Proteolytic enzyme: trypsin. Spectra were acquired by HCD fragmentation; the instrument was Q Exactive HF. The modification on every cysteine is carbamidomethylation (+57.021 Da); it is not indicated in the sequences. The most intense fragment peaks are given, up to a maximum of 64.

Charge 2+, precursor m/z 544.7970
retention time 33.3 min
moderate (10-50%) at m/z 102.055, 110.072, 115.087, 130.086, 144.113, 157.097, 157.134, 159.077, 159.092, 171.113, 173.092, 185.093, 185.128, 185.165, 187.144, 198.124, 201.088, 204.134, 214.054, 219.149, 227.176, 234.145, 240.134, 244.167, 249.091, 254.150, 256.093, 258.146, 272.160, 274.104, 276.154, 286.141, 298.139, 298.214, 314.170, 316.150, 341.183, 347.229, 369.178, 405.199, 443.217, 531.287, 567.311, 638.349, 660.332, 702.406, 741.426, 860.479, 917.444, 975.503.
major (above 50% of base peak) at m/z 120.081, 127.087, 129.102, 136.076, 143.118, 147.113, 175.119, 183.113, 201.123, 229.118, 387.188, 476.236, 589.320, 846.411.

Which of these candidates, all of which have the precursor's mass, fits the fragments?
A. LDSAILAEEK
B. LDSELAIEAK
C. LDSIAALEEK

Option A: LDSAILAEEK.

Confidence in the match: 99%
Peaks accounted for:
- y1, 147.113
- y2, 276.154
- y3, 405.199
- y4, 476.236
- y5, 589.320
- y6, 702.406
- y8, 860.479
- y9, 975.503
- b2, 229.118
- b3, 316.150
- b4, 387.188
- y1-H2O, 129.102
- y1-NH3, 130.086
- y2-H2O, 258.146
- b3-H2O, 298.139
- b4-H2O, 369.178
- a2, 201.123
- int(SAI-H2O), 254.150
- int(DSA-H2O), 256.093
- int(SAI), 272.160
- int(DSA), 274.104
- int(AIL), 298.214
- int(LAE), 314.170
- int(LAEE), 443.217
- imm(E), 102.055